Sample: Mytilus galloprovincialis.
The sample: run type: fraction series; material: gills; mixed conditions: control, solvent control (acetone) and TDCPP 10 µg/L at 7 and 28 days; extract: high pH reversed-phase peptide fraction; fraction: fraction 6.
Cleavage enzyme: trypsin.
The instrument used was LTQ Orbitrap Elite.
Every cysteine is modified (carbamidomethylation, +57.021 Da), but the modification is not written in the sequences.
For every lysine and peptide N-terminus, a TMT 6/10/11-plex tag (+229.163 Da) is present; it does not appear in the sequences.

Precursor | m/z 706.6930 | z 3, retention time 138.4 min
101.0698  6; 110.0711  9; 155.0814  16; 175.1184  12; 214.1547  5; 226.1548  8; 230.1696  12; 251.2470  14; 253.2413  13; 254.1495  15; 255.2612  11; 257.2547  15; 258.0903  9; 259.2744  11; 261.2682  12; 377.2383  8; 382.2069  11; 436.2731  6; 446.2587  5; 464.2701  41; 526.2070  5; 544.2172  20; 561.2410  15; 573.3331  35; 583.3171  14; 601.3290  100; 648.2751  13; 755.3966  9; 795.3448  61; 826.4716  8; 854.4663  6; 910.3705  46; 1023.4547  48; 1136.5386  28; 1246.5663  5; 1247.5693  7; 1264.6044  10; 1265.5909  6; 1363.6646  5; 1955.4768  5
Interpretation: FSHPGVQLIDFSPCER
Confidence in the match: 99%
Not ruled out: none close
Mods: only the fixed ones; Formula: C92[13C]4H145N24[15N]O27S; Error: +0.2 ppm; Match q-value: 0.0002; Precursor neutral mass: 2117.057 Da
Annotation:
101.0698  6 Imm-Q; 110.0711  9 Imm-H; 155.0814  16 int PG; 175.1184  12 y1; 214.1547  5 n/a; 226.1548  8 n/a; 230.1696  12 tag ion; 251.2470  14 n/a; 253.2413  13 n/a; 254.1495  15 int PGV; 255.2612  11 n/a; 257.2547  15 n/a; 258.0903  9 int PC; 259.2744  11 n/a; 261.2682  12 n/a; 377.2383  8 b1; 382.2069  11 int PGVQ; 436.2731  6 a2; 446.2587  5 b2-H2O; 464.2701  41 b2; 526.2070  5 n/a; 544.2172  20 y4-NH3; 561.2410  15 y4; 573.3331  35 a3; 583.3171  14 b3-H2O; 601.3290  100 b3; 648.2751  13 y5; 755.3966  9 b5; 795.3448  61 y6; 826.4716  8 a6; 854.4663  6 b6; 910.3705  46 y7; 1023.4547  48 y8; 1136.5386  28 y9; 1246.5663  5 n/a; 1247.5693  7 y10-NH3; 1264.6044  10 y10; 1265.5909  6 n/a; 1363.6646  5 y11; 1955.4768  5 n/a